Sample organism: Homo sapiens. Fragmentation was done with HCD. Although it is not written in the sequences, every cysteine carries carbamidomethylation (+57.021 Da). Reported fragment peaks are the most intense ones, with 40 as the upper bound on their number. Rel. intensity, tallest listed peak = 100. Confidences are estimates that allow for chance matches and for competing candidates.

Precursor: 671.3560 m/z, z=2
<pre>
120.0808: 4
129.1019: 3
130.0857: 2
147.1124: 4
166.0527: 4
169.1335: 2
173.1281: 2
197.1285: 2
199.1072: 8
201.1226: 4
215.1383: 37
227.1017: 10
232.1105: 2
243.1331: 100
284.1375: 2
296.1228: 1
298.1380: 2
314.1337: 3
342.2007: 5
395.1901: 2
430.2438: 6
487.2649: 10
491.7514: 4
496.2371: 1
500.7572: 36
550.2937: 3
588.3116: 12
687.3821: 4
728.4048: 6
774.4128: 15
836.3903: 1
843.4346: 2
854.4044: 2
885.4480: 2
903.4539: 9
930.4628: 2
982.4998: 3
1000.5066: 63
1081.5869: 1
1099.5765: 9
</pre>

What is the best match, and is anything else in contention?
LEVPESVTGPWK
How sure: almost certain, 99%

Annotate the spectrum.
147.11  y1 +K
430.24  y3 +PW
487.26  y4 +G
588.31  y5 +T
687.38  y6 +V
774.41  y7 +S
903.45  y8 +E
1000.51  y9 +P
500.76  y9++
1099.58  y10 +V
550.29  y10++
243.13  b2 +LE
342.20  b3 +V
129.10  y1-H2O
130.09  y1-NH3
885.45  y8-H2O
982.50  y9-H2O
491.75  y9-H2O++
215.14  a2
169.13  VP-CO internal
173.13  VT-CO internal
197.13  VP internal
199.11  PE-CO internal
201.12  VT internal
227.10  PE internal
284.14  PW internal
296.12  PES-H2O internal
314.13  PES internal